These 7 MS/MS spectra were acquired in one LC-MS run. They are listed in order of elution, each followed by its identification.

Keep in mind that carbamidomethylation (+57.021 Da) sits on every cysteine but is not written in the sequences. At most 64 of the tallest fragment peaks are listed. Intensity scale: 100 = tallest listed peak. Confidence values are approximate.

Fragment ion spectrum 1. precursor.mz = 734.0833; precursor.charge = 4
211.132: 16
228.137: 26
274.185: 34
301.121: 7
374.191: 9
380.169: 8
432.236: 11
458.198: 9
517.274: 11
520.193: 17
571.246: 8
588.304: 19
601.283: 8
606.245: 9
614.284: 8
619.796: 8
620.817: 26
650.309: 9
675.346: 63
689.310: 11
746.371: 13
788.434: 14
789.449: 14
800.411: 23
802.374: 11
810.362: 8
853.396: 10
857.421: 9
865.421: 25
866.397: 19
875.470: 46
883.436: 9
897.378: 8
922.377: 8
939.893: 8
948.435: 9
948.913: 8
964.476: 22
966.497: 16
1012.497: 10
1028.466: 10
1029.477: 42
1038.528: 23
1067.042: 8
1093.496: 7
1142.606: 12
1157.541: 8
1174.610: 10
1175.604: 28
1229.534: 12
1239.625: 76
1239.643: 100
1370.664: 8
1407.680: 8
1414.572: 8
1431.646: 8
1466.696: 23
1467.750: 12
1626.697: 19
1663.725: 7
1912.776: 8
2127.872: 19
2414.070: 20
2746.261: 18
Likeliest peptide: TSESDPGQHTEQHEGQFYSLSAQDVR, probable, 90%
Modifications: none
Protein: Small ribosomal subunit protein mS29 (dap3.L, A0A8J1LJV2)
Residues: 48-73
Annotation: y6 = 675.346, y8 = 875.470, y2 = 274.185, y9 = 1038.528, y21 = 2414.070, b19-H2O = 2127.872, y5 = 588.304, b5 = 520.193, y7 = 788.434, y4 = 517.274, y14-NH3++ = 810.362, y12 = 1370.664, b17-NH3++ = 939.893

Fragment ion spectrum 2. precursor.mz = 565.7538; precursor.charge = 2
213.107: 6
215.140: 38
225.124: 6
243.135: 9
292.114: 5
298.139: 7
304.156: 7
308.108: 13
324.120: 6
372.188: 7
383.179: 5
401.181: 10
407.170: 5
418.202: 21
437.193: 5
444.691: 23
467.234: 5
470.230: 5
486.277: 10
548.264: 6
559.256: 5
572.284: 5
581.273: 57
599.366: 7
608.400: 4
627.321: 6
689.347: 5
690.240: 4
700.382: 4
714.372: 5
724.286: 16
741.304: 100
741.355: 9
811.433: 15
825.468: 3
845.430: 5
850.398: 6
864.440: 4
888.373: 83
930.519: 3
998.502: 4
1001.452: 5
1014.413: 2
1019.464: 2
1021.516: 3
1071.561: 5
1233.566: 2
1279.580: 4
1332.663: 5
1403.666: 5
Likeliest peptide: ELFCYNER, confident, 99%
Modifications: only the fixed ones
Annotation: y5 = 741.304, y6 = 888.373, y4 = 581.273, a2 = 215.140, y6++ = 444.691, y3 = 418.202, y5-NH3 = 724.286, FC internal = 308.108, y3-NH3 = 401.181, b2 = 243.135, y2 = 304.156, b3-H2O = 372.188, b2-H2O = 225.124, y7 = 1001.452

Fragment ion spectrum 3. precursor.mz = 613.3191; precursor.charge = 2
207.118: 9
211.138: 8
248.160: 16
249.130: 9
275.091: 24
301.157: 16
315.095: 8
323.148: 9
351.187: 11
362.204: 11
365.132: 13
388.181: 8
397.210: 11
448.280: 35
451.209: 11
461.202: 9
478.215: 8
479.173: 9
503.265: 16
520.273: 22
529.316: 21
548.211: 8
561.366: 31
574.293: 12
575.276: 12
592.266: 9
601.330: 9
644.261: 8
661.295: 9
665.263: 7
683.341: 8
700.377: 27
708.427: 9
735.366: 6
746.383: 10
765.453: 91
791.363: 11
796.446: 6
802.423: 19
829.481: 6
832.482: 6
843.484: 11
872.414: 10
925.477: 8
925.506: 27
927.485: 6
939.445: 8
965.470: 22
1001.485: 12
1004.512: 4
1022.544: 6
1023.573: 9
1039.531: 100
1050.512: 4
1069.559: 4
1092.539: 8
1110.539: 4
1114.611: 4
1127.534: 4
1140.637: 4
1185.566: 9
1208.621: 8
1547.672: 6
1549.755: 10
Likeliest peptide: SVNCGFLSLTK, confident, 99%
Modifications: only the fixed ones
Protein: Baculoviral IAP repeat-containing protein 5.1-B (birc5.1-b, Q4R1J6)
Residues: 90-100
Annotation: y9 = 1039.531, y7 = 765.453, y4 = 448.280, y5 = 561.366, y9++ = 520.273, y2 = 248.160, CGF internal = 365.132, NCGF internal = 479.173, y6 = 708.427, CGFL internal = 478.215, y8 = 925.477, b6 = 665.263

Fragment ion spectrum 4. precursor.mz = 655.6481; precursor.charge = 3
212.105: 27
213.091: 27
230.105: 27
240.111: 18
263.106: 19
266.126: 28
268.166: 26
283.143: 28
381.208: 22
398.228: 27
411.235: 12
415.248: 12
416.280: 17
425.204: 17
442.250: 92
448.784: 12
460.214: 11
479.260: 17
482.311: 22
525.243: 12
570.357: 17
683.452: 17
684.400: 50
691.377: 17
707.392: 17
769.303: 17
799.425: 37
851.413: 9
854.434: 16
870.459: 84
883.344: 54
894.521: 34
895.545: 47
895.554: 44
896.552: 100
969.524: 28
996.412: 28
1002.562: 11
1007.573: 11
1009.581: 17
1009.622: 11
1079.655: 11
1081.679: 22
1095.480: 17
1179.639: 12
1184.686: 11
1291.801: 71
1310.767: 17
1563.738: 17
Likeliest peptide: NPM(ox)VYM(ox)DLVADNQPLGR, probable, 90%
Modifications: oxidation on M3 and oxidation on M6
Annotation: y8 = 870.459, b7 = 883.344, y6 = 684.400, y7 = 799.425, y9 = 969.524, b8 = 996.412, b2 = 212.105, b9 = 1095.480, y11-H2O = 1179.639

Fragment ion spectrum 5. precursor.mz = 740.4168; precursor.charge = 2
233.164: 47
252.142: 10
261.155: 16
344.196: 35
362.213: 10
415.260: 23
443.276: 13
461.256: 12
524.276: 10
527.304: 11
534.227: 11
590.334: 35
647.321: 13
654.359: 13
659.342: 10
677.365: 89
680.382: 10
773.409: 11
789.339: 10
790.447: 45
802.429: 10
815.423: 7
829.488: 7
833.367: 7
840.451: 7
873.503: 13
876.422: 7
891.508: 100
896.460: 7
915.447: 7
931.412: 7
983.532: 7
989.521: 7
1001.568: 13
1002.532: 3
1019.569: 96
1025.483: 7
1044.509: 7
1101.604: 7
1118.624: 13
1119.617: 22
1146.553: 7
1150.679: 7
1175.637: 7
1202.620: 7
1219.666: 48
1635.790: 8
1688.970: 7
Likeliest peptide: FITVQTISGTGSLR, probable, 90%
Modifications: none
Annotation: y9 = 891.508, y10 = 1019.569, y7 = 677.365, y12 = 1219.666, a2 = 233.164, y8 = 790.447, b3-H2O = 344.196, y6 = 590.334, b2 = 261.155, y11 = 1118.624, b4-H2O = 443.276, y8-NH3 = 773.409, b3 = 362.213, y7-H2O = 659.342, y11-NH3 = 1101.604, y12-NH3 = 1202.620, y10-NH3 = 1002.532

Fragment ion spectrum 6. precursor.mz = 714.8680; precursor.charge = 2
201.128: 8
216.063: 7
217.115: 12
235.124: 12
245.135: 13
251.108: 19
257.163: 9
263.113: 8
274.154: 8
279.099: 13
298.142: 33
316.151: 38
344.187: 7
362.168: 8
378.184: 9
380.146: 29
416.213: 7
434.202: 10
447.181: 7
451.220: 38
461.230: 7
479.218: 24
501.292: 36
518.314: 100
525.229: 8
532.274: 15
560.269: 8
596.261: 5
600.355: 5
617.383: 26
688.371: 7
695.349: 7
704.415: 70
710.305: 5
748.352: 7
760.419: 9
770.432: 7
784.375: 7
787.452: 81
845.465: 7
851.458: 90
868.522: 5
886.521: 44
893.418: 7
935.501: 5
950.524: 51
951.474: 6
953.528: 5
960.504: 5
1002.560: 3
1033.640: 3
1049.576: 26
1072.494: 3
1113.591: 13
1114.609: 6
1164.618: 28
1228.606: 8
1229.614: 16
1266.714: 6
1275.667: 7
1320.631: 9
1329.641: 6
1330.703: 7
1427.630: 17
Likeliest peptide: VTDYVM(ox)SVPFVR, confident, 99%
Modifications: oxidation on M6
Annotation: y4 = 518.314, y7 = 851.458, y7-CH4SO = 787.452, y6 = 704.415, y8 = 950.524, y8-CH4SO = 886.521, a4 = 451.220, b3 = 316.151, y4-NH3 = 501.292, b3-H2O = 298.142, TDY internal = 380.146, y10-CH4SO = 1164.618, y5 = 617.383, b4 = 479.218, DY internal = 279.099, y9 = 1113.591, y2-NH3 = 257.163, y10 = 1228.606, b2 = 201.128, b5-H2O = 560.269, b8-H2O = 893.418, y11 = 1329.641, y5-NH3 = 600.355

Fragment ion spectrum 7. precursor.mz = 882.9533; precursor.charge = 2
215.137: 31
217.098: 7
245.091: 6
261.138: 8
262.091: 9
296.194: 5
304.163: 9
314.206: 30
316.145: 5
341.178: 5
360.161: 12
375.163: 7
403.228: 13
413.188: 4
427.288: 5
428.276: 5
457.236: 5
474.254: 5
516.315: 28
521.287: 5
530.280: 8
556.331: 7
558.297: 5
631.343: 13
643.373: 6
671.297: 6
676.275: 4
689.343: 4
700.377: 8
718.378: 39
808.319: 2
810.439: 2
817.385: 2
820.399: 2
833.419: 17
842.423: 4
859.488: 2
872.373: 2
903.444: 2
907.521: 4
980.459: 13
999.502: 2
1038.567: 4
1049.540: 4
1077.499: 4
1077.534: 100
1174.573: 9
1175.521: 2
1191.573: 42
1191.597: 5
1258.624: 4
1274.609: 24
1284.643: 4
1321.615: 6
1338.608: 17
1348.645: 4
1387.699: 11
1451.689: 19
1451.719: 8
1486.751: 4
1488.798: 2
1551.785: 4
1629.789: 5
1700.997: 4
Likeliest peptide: TIVLM(ox)NPFDSDLVER, confident, 99%
Modifications: oxidation on M5
Annotation: y9 = 1077.534, y10 = 1191.573, y6 = 718.378, b2 = 215.137, b3 = 314.206, y4 = 516.315, y11-CH4SO = 1274.609, y12 = 1451.689, y11 = 1338.608, y8 = 980.459, y3 = 403.228, y5 = 631.343, y12-CH4SO = 1387.699, y2 = 304.163, b3-H2O = 296.194, b4 = 427.288, y13-CH4SO = 1486.751

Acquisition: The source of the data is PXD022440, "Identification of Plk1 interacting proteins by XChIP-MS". Organism of origin: Xenopus laevis. The study asks which chromatin-bound and nuclear proteins interact with Polo-like kinase 1 during unperturbed DNA replication in Xenopus egg extracts. Sperm nuclei replicated in extract for 15 or 60 minutes were cross-linked, their chromatin was sheared, and it was immunoprecipitated with anti-Plk1 or pre-immune control serum before shotgun proteomics. The sample: material: chromatin immunoprecipitate from sperm nuclei replicated in egg extract; extract: formaldehyde cross-linked chromatin immunoprecipitation, in-gel tryptic digest. Cleavage enzyme: trypsin. Acquired on TripleTOF 4600.